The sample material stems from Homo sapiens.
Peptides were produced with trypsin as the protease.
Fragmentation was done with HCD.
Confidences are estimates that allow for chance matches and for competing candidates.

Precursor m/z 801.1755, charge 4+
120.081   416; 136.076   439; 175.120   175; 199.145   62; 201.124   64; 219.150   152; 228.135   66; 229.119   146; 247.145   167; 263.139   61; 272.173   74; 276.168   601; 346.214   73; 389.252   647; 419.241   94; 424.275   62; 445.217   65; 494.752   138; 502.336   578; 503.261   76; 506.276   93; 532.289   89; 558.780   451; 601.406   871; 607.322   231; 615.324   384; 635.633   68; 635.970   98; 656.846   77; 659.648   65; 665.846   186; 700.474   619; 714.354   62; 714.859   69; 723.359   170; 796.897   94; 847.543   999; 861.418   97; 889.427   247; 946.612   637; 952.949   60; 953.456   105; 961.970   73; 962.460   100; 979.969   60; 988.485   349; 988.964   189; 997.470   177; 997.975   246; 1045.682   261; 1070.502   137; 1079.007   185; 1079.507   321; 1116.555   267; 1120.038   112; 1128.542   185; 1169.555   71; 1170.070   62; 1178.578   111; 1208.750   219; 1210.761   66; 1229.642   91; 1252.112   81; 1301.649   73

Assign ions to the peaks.
120.081 imm. F, 136.076 imm. Y, 175.120 y1, 199.145 int VV, 201.124 a2, 219.150 int VF-CO, 228.135 int VQ, 229.119 b2, 247.145 int VF, 263.139 int YV, 276.168 y2, 346.214 int VVF, 389.252 y3, 424.275 y7++, 445.217 b7++, 494.752 b8++, 502.336 y4, 532.289 b4, 558.780 b9++, 601.406 y5, 615.324 b10++, 656.846 b11-H2O++, 665.846 b11++, 700.474 y6, 714.354 b12-H2O++, 714.859 b12-H2O++ M+1, 723.359 b12++, 796.897 b13++, 847.543 y7, 861.418 b14++, 889.427 b7, 946.612 y8, 952.949 b16-H2O++, 953.456 b16-H2O++ M+1, 988.964 b17-NH3++, 997.470 b17++, 997.975 b17++ M+1, 1045.682 y9, 1070.502 b18-NH3++, 1079.007 b18++, 1079.507 b18++ M+1, 1116.555 b9, 1128.542 b19++, 1169.555 b20-NH3++, 1208.750 y10, 1229.642 b10

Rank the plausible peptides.
VEFRPMEVQLTDFENSAYVVFVVLLTR (99%)

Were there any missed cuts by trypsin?
The peptide contains none.

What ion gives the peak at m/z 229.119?
The m/z 229.119 peak is b2, meaning the first 2 residues (VE), charge 1+.